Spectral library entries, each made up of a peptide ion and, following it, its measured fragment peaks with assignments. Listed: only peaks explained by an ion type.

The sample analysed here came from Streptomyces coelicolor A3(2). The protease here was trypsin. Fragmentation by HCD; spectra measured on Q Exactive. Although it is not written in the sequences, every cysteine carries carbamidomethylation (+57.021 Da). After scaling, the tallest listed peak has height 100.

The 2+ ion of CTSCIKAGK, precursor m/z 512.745
{101.107, 2} [Imm-K]
{129.101, 100} [y1-H2O]
{130.085, 21} [y1-NH3]
{133.042, 8} [a1]
{147.112, 16} [y1]
{186.122, 10} [y2-H2O]
{187.106, 5} [y2-NH3]
{204.133, 23} [y2]
{234.089, 6} [a2]
{275.169, 17} [y3]
{403.263, 5} [y4]
{503.744, 4} [precursor-H2O++]
{763.403, 8} [y7]
How sure: 0.99